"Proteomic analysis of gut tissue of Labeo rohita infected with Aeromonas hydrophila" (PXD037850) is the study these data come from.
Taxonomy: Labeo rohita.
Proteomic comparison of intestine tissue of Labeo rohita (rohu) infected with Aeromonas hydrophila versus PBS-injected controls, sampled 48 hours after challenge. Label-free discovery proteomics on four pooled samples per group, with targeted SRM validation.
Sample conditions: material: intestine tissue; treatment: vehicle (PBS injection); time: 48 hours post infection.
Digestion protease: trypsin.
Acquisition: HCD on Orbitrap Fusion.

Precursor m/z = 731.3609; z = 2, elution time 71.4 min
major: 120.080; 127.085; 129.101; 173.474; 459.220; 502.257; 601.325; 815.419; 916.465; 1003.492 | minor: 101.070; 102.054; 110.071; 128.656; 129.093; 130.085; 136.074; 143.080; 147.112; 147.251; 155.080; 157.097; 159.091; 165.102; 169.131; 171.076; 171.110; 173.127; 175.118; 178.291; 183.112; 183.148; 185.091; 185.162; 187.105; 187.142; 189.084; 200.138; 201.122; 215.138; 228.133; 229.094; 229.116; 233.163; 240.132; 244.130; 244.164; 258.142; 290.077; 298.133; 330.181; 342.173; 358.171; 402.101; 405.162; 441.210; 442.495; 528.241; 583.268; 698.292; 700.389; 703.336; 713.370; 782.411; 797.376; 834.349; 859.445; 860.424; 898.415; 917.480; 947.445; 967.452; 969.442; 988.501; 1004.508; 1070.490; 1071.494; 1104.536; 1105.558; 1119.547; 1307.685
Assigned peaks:
| m/z | ion |
|---|---|
| 147.112 | y1 |
| 244.164 | y2 |
| 502.257 | y5 |
| 601.325 | y6 |
| 700.389 | y7 |
| 815.419 | y8 |
| 916.465 | y9 |
| 1003.492 | y10 |
| 1104.536 | y11 |
| 358.171 | b3 |
| 459.220 | b4 |
| 129.101 | y1-H2O |
| 130.085 | y1-NH3 |
| 441.210 | b4-H2O |
| 528.241 | b5-H2O |
| 330.181 | a3 |
| 101.070 | imm Q |
| 120.080 | imm F |
First choice: [Gln->pyro-Glu]-QFVTSTDVVSGNPK [90%]
Mods: cyclisation to pyroglutamate on the N-terminus
Elemental formula: C64H100N16O23
Monoisotopic mass: 1460.7147 Da
Matched intensity: 37%
Bonds covered: 9 of 13
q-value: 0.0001
Neutral mass: 1460.707 Da
Order taken from the database: Q1-V3, S10-N12
Looks chimeric with: EKPSYIC[Carbamidomethyl]EITATVDYTGDK, charge 3, m/z 730.68; its peaks: b2 258.142, y5 583.268, y6 698.292, y9 969.442, y10 1070.490